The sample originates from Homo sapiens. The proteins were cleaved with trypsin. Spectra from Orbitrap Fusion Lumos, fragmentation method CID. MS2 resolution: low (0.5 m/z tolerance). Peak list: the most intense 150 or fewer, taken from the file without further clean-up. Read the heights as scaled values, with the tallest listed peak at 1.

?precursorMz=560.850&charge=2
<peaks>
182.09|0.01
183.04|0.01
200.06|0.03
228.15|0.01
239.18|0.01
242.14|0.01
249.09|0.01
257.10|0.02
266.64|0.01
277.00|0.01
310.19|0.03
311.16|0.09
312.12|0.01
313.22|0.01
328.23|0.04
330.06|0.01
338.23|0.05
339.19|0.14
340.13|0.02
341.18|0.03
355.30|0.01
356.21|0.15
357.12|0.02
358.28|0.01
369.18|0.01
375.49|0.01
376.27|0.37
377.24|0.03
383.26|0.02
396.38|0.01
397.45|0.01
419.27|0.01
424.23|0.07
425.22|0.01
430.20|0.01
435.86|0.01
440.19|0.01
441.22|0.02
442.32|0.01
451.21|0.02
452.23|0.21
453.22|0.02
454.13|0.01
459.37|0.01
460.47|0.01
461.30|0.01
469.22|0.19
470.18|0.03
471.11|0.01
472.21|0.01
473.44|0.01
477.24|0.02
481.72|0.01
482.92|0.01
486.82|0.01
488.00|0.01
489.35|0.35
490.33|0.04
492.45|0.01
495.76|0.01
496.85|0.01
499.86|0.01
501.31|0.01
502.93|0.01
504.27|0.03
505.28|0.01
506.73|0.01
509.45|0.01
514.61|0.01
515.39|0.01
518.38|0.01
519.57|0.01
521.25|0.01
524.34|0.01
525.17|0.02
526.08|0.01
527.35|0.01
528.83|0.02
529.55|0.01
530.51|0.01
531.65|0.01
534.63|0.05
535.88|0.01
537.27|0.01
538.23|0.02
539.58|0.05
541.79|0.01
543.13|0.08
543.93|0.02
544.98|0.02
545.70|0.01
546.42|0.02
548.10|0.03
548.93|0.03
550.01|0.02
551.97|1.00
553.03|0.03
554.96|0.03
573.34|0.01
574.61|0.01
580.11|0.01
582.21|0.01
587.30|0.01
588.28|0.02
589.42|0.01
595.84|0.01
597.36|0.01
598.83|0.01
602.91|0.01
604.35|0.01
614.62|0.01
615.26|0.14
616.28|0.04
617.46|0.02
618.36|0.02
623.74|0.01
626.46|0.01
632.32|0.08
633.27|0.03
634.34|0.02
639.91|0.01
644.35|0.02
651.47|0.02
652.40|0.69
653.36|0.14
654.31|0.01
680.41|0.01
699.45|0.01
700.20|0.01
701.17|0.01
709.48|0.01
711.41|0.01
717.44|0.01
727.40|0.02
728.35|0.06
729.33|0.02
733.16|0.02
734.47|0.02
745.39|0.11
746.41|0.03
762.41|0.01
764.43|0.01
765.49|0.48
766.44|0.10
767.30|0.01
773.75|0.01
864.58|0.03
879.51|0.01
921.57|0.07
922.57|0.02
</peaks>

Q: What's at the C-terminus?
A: K, lysine.

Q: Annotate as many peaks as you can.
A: 200.06 b2, 257.10 b3, 338.23 b4-18, 339.19 b4-17, 356.21 b4, 357.12 b4 13C, 376.27 y1, 377.24 y1 13C, 383.26 y4(2+), 451.21 b5-18, 452.23 b5-17, 453.22 b5-17 13C, 469.22 b5, 470.18 b5 13C, 489.35 y2, 490.33 y2 13C, 551.97 p-18(2+), 615.26 b6-17, 616.28 b6-17 13C, 632.32 b6, 633.27 b6 13C, 652.40 y3, 653.36 y3 13C, 728.35 b7-17, 729.33 b7-17 13C, 745.39 b7, 746.41 b7 13C, 765.49 y4, 766.44 y4 13C, 864.58 y5, 921.57 y6, 922.57 y6 13C

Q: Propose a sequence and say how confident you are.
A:
* QAGVIYLK[+229.1629]: secure

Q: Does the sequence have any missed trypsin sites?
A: No missed sites.

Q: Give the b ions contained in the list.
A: b2, b3, b4, b5, b6 and b7.

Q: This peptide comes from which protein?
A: Importin-7 (IPO7, O95373), residues 54 to 61.